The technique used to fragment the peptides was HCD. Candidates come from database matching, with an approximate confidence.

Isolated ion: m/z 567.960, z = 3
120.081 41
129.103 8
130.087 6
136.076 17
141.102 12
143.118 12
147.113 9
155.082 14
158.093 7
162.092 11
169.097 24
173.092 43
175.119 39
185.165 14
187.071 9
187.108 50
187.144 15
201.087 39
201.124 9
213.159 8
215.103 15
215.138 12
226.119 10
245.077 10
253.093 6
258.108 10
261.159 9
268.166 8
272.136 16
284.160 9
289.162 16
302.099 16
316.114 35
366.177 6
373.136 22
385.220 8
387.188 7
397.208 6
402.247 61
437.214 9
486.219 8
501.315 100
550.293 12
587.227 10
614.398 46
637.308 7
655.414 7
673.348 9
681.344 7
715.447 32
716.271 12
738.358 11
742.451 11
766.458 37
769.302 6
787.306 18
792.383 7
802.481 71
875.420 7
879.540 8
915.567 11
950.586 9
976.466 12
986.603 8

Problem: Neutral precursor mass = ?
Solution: In daltons, 1700.858, from (m/z − 1.00728) × 3.

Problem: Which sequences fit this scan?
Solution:
* AEDVDGEALSTLVLNR (confident)

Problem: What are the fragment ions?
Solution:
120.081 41 n/a
129.103 8 n/a
130.087 6 n/a
136.076 17 n/a
141.102 12 n/a
143.118 12 n/a
147.113 9 n/a
155.082 14 n/a
158.093 7 y1-17
162.092 11 n/a
169.097 24 n/a
173.092 43 a2
175.119 39 y1
185.165 14 int(LV-28)
187.071 9 int(GE)
187.108 50 int(DV-28)
187.144 15 int(TL-28)
201.087 39 b2
201.124 9 int(LS)
213.159 8 int(LV)
215.103 15 int(DV)
215.138 12 int(TL)
226.119 10 n/a
245.077 10 int(ED)
253.093 6 n/a
258.108 10 int(GEA)
261.159 9 n/a
268.166 8 n/a
272.136 16 y2-17
284.160 9 n/a
289.162 16 y2
302.099 16 int(DGE)
316.114 35 b3
366.177 6 n/a
373.136 22 int(DGEA)
385.220 8 y3-17
387.188 7 n/a
397.208 6 n/a
402.247 61 y3
437.214 9 n/a
486.219 8 n/a
501.315 100 y4
550.293 12 n/a
587.227 10 b6
614.398 46 y5
637.308 7 n/a
655.414 7 n/a
673.348 9 n/a
681.344 7 n/a
715.447 32 y6
716.271 12 b7
738.358 11 n/a
742.451 11 n/a
766.458 37 n/a
769.302 6 b8-18
787.306 18 b8
792.383 7 n/a
802.481 71 y7
875.420 7 n/a
879.540 8 n/a
915.567 11 y8
950.586 9 n/a
976.466 12 n/a
986.603 8 y9

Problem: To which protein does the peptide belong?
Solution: 60 kDa heat shock protein, mitochondrial (HSPD1, P10809), residues 275 to 290.

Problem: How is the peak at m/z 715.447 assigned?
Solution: m/z 715.447 = y6; the last 6 residues (TLVLNR), charge 1+.